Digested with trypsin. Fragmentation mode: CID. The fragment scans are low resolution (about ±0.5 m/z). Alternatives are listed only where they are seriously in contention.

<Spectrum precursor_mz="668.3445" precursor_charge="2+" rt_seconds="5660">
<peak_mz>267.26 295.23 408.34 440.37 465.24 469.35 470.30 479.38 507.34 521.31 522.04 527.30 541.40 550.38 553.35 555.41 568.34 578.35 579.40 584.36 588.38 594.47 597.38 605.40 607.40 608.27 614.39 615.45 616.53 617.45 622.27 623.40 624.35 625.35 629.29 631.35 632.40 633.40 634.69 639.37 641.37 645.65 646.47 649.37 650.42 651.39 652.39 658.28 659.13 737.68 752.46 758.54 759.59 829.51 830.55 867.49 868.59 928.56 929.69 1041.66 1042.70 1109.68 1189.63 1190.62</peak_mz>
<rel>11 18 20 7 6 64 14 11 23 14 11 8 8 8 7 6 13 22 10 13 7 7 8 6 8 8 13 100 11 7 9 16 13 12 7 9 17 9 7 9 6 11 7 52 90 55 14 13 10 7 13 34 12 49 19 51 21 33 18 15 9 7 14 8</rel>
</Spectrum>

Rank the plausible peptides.
FFIVAC[+71.0371]DPPQK
Estimated probability: 85%

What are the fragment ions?
y4 469.35; y5 +D 584.36; y6 +C[+71.0371] 758.54; y7 +A 829.51; y8 +V 928.56; y9 +I 1041.66; y9²⁺ 521.31; b2 +FF 295.23; b3 +I 408.34; b4 +V 507.34; b5 +A 578.35; b6 +C[+71.0371] 752.46; b7 +D 867.49; b10 +PPQ 1189.63; a2 267.26; a4 479.38; a5 550.38; y4 iso1 470.30; b5 iso1 579.40; y6 iso1 759.59; y7 iso1 830.55; b7 iso1 868.59; y8 iso1 929.69; y9 iso1 1042.70; b10 iso1 1190.62

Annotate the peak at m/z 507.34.
The ion at m/z 507.34 is b4, corresponding to the first 4 residues (FFIV), charge 1+.

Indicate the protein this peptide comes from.
Ribonuclease K6 (RNASE6, Q93091), residues 124 to 134.

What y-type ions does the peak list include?
y4, y5, y6, y7, y8 and y9.